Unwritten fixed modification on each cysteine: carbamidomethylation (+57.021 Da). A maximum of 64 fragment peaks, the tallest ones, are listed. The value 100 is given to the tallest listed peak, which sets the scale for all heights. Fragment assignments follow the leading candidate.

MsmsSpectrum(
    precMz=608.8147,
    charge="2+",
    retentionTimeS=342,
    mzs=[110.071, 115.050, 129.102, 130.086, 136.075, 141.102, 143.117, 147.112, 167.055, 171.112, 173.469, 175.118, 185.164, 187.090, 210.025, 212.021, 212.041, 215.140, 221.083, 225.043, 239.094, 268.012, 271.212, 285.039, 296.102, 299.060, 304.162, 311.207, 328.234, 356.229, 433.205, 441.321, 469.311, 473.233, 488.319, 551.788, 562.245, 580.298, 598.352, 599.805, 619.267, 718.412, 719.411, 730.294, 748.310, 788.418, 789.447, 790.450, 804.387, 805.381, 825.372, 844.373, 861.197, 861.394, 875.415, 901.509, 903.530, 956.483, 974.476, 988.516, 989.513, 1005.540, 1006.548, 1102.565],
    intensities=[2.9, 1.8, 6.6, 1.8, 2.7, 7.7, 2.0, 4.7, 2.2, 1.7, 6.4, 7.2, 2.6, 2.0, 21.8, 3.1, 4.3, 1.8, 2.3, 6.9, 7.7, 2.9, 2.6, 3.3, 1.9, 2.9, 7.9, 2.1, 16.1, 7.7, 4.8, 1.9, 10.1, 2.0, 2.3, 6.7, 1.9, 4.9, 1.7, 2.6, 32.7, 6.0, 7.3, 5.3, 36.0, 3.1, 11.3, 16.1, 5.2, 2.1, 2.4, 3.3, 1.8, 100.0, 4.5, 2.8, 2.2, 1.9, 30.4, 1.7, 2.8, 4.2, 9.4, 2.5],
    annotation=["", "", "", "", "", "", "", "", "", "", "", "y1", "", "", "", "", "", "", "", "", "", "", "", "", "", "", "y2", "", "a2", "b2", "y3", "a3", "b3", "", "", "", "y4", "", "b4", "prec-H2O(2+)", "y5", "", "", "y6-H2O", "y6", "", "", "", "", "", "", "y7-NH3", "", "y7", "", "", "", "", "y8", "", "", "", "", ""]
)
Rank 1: K[+114.0429]LLEGEEER (0.99)
Mods: a diglycine remnant of ubiquitin on K1
Formula: C50H85N15O20
Calculated monoisotopic mass: 1215.6095 Da
Share of listed intensity explained: 56%
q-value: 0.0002
Observed mass: 1215.615 Da

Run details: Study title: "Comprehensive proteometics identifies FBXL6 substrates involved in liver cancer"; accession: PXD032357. The analysed material came from Mus musculus. Recorded for this sample: material: liver tissue; health: hepatocellular carcinoma. The digesting enzyme was trypsin. Instrument: Orbitrap Fusion; fragmentation: HCD.